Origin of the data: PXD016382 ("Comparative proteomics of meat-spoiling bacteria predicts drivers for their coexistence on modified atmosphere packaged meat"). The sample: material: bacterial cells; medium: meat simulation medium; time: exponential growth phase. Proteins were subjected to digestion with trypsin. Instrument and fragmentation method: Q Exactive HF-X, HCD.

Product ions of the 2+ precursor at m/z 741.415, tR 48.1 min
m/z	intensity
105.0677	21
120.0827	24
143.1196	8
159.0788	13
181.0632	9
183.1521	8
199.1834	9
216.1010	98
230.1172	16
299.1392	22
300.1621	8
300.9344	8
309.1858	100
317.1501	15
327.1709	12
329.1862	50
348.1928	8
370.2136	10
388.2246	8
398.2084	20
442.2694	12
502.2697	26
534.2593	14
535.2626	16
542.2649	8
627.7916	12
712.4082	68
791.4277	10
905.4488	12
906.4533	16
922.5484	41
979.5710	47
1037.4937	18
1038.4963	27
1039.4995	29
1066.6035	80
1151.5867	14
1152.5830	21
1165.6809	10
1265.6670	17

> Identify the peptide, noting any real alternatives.
TGASVSGPIPLPTER (0.99)

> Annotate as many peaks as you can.
- 159.0788: b2
- 216.1010: internal GAS
- 230.1172: b3
- 299.1392: b4-H2O
- 317.1501: b4
- 398.2084: b5-H2O
- 502.2697: y4
- 542.2649: b7-H2O
- 712.4082: y6
- 922.5484: y8
- 979.5710: y9
- 1066.6035: y10
- 1165.6809: y11